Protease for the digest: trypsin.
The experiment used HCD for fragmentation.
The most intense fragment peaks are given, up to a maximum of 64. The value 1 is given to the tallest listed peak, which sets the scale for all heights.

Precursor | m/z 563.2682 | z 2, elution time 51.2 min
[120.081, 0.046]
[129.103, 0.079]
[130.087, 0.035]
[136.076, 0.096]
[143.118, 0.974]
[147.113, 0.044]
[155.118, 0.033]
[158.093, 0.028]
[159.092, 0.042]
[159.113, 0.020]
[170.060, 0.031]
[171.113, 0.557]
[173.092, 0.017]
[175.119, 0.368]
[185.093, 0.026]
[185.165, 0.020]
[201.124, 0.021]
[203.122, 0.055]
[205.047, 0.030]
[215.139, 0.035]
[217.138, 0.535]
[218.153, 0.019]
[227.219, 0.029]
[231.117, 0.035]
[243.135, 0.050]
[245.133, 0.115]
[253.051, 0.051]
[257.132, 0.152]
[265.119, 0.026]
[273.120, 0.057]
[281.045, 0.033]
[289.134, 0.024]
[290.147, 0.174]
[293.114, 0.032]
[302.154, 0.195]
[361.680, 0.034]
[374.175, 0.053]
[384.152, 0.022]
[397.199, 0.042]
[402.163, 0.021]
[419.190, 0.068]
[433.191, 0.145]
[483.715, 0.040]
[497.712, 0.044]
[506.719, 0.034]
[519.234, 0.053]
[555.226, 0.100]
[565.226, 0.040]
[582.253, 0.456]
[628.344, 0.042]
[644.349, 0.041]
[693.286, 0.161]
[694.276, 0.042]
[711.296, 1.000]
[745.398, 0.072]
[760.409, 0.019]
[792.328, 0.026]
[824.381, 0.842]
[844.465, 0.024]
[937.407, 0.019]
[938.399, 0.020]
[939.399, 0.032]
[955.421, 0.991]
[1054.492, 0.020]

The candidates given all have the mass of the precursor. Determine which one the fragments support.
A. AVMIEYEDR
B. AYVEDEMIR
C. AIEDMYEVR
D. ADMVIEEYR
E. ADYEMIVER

The peptide is AVMIEYEDR (A). The b and y ion matches total 10 for A, 2 for B, 2 for C, 2 for D and 2 for E.

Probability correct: 99%
What each peak is:
136.076 imm(Y)
143.118 a(2)+
158.093 y(1)-NH3+
171.113 b(2)+
175.119 y(1)+
203.122 internal VM-CO
215.139 internal IE-CO
217.138 internal MI-CO
231.117 internal VM
243.135 internal IE
245.133 internal MI
265.119 internal EY-CO
273.120 y(2)-NH3+
290.147 y(2)+
293.114 internal EY
302.154 b(3)+
374.175 internal MIE
402.163 y(3)-NH3+
419.190 y(3)+
519.234 y(8)-NH3++
565.226 y(4)-NH3+
582.253 y(4)+
693.286 y(5)-H2O+
694.276 y(5)-NH3+
711.296 y(5)+
824.381 y(6)+
937.407 y(7)-H2O+
938.399 y(7)-NH3+
955.421 y(7)+
1054.492 y(8)+